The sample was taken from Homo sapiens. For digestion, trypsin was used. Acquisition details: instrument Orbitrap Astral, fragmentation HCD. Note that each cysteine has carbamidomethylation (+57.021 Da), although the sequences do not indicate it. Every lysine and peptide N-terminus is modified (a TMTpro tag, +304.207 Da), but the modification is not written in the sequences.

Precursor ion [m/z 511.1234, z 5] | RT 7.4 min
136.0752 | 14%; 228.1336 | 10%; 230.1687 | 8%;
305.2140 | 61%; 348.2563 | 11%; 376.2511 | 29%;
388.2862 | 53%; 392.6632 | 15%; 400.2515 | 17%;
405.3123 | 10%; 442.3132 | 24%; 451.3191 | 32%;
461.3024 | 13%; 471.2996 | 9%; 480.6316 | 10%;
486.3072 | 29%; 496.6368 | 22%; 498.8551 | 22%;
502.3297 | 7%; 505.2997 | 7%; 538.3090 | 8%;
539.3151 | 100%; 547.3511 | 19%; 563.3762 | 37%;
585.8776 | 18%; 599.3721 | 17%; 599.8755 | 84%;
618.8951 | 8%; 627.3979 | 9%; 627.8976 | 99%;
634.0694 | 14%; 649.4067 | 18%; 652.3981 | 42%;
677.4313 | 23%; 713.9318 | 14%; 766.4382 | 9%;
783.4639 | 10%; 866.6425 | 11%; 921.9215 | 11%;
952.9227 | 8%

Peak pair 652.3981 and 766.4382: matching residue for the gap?
With a residue mass of 114.0429, asparagine (N) matches the gap of 114.0401.

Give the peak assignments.
m/z 451.3191: y1
m/z 442.3132: y2++
m/z 498.8551: y3++
m/z 563.3762: y4++
m/z 627.8976: y5++
m/z 677.4313: y6++
m/z 634.0694: y8+++
m/z 376.2511: b1
m/z 539.3151: b2
m/z 652.3981: b3
m/z 766.4382: b4
m/z 599.8755: b5++
m/z 649.4067: b6++
m/z 713.9318: b7++
m/z 618.8951: y5-H2O++
m/z 348.2563: a1
m/z 228.1336: int IN
m/z 547.3511: int NK
m/z 136.0752: Y immonium
m/z 305.2140: whole tag

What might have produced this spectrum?
* AYINKVEELKK 0.99

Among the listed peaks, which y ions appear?
y1, y2, y3, y4, y5, y6 and y8.

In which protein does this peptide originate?
Acyl-CoA-binding protein (DBI, P07108), residues 73 to 83.